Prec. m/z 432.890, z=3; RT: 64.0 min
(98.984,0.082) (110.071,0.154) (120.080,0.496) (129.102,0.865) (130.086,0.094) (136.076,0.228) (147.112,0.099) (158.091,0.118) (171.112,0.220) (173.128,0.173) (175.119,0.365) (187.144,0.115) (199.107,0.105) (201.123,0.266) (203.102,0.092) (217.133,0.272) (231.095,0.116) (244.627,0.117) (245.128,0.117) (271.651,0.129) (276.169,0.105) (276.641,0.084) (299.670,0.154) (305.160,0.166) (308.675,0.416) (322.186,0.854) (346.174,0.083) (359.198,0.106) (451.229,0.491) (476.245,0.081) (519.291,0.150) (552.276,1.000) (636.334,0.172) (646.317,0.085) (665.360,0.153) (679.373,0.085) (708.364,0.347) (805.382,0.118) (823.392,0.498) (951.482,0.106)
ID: TPFKN(deam)GVTEFR (confidence 0.99)
PTMs: deamidation on N5 | Chemical formula: C59H89N15O18 | Explained intensity: 67% | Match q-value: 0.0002 | Source protein: MICOS complex subunit (MEDL_54355, A0A8S3UHE8) | Protein positions: 38-48 | Taxon: Mytilus edulis | Measured neutral mass: 1295.648 Da | Residues whose order the peaks leave open: T1-P2
Assignments: 552.276 y_4, 322.186 y_2, 823.392 y_7, 120.080 Imm-F, 451.229 y_3, 175.119 y_1, 708.364 y_6, 217.133 internal-PF-CO, 201.123 internal-VT, 171.112 a_2, 173.128 internal-VT-CO, 305.160 y_2-NH3, 158.091 y_1-NH3, 805.382 y_7-H2O, 245.128 internal-PF, 231.095 internal-TE, 951.482 y_8, 276.169 internal-FK, 199.107 b_2, 203.102 internal-TE-CO, 646.317 b_6, 276.641 y_4++, 346.174 b_3, 476.245 y_8++

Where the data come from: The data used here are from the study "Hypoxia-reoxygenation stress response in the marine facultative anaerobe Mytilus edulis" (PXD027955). The material is from Mytilus edulis. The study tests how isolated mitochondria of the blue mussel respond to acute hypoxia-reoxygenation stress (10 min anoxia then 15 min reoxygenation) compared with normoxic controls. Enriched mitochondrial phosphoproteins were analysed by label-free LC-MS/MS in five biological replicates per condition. Conditions of this sample: material: digestive gland mitochondria; extract: phosphoprotein enrichment; treatment: hypoxia-reoxygenation (10 min anoxia, 15 min reoxygenation). Proteins were subjected to digestion with trypsin. Recorded on Q Exactive.